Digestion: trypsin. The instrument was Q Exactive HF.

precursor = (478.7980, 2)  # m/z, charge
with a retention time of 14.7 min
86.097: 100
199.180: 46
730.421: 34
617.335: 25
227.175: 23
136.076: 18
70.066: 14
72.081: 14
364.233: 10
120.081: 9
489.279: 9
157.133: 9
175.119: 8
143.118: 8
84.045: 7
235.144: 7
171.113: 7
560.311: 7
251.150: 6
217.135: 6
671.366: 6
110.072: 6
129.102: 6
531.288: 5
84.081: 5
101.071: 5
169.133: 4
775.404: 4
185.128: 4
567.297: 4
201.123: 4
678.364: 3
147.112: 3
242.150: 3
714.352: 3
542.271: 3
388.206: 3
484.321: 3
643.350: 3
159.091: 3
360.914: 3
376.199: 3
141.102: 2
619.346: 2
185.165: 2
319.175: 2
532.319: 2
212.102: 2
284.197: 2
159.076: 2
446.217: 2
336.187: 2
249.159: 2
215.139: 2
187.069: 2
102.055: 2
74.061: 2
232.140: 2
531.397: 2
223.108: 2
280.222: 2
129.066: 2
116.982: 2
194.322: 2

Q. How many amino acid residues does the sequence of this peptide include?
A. The peptide has 10 residues.

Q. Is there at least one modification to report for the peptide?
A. None to report.

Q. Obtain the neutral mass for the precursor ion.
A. First m/z − 1.00728, then × 2: 955.581 Da.

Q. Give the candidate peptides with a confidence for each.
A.
1. LILGAGLSGR - 0.99

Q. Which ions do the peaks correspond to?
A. 86.097 = immonium L/I, 101.071 = GA-CO internal, 129.066 = GA internal, 143.118 = LG-CO internal, 171.113 = LG internal, 175.119 = y1, 199.180 = a2, 201.123 = LS internal, 227.175 = b2, 232.140 = y2, 242.150 = LGA internal, 284.197 = ILG internal, 319.175 = y3, 489.279 = y5, 560.311 = y6, 617.335 = y7, 730.421 = y8

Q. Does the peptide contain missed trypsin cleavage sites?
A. No site was missed.

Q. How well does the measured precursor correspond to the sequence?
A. Calc. m/z 478.7980, error 0.0 ppm.

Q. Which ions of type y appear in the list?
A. y1, y2, y3, y5, y6, y7 and y8.

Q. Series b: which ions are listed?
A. b2.